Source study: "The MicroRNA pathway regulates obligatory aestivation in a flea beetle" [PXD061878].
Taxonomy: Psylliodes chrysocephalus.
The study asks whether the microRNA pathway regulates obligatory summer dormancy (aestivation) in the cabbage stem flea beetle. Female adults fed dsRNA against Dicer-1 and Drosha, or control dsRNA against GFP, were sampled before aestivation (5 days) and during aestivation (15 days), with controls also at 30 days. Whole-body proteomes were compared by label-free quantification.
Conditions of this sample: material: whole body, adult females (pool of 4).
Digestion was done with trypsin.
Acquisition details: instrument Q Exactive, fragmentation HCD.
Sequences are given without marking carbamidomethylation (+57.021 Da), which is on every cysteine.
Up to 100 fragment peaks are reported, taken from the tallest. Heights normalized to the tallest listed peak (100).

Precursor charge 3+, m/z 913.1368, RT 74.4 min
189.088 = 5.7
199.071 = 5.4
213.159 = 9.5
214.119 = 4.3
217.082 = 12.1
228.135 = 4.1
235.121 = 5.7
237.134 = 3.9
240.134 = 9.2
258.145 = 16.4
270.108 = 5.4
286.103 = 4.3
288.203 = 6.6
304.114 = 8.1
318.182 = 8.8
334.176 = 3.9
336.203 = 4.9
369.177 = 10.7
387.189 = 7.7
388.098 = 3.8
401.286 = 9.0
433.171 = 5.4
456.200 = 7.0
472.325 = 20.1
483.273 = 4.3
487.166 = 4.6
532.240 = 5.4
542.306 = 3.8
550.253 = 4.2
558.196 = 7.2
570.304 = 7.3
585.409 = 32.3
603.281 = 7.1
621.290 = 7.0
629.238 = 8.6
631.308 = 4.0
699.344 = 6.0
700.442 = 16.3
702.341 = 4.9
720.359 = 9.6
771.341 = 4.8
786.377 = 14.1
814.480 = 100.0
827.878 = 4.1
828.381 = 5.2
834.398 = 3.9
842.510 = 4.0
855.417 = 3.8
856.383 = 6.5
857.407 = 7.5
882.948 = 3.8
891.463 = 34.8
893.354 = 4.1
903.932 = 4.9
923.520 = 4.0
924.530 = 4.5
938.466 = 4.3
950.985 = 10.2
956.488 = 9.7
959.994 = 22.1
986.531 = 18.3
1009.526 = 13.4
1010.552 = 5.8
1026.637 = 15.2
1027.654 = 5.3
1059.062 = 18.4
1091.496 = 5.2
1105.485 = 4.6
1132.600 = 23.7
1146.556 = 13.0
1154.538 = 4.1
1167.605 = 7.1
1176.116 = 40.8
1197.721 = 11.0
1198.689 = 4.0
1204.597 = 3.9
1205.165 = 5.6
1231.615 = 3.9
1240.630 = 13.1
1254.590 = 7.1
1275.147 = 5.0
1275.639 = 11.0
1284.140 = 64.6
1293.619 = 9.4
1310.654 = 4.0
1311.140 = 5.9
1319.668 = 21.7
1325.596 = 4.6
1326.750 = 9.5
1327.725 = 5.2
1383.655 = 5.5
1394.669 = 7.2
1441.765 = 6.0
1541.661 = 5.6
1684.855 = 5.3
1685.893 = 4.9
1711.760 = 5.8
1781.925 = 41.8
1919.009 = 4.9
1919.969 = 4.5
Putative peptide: VASESFVVHPGWDEGNLVNDIALIR (prob. 99%)
Molecular formula: C123H189N33O38; Bonds covered: 19 of 24; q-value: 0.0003; Species: Psylliodes chrysocephalus; Observed mass: 2736.389 Da; Order not shown by the fragments: G11-W12, E14-N16, L17-V18, I24-R25
Annotation:
m/z 814.480: y(7)
m/z 1284.140: y(23)^2
m/z 1781.925: y(16)
m/z 1176.116: y(21)^2
m/z 891.463: y(16)^2
m/z 585.409: y(5)
m/z 1132.600: y(20)^2
m/z 959.994: y(17)^2
m/z 1319.668: y(24)^2
m/z 472.325: y(4)
m/z 1059.062: y(19)^2
m/z 258.145: b(3)
m/z 700.442: y(6)
m/z 1026.637: y(9)
m/z 1009.526: y(18)^2
m/z 1240.630: y(22)^2
m/z 217.082: int(SE)
m/z 1275.639: y(23)-NH3^2
m/z 369.177: b(4)-H2O
m/z 950.985: y(17)-H2O^2
m/z 956.488: b(9)
m/z 720.359: b(7)
m/z 1326.750: y(12)
m/z 213.159: int(LV)
m/z 240.134: b(3)-H2O
m/z 401.286: y(3)
m/z 304.114: int(SES)
m/z 387.189: b(4)
m/z 603.281: b(6)-H2O
m/z 1167.605: y(21)-NH3^2
m/z 621.290: b(6)
m/z 288.203: y(2)
m/z 856.383: b(16)^2
m/z 1441.765: y(13)
m/z 1311.140: y(24)-NH3^2
m/z 1711.760: b(16)
m/z 189.088: int(SE-CO)
m/z 235.121: int(HP)
m/z 199.071: int(SE-H2O)
m/z 1684.855: y(15)
m/z 1275.147: y(23)-H2O^2
m/z 903.932: b(17)-H2O^2
m/z 336.203: int(VVH)
m/z 1919.009: y(17)
m/z 702.341: b(7)-H2O
m/z 483.273: int(FVVH)
m/z 286.103: int(SES-H2O)
m/z 938.466: b(9)-H2O
m/z 214.119: int(VN)
m/z 228.135: int(NL)
m/z 1310.654: y(24)-H2O^2
m/z 334.176: int(SFV)
m/z 237.134: int(VH)
m/z 1231.615: y(22)-H2O^2
m/z 882.948: y(16)-NH3^2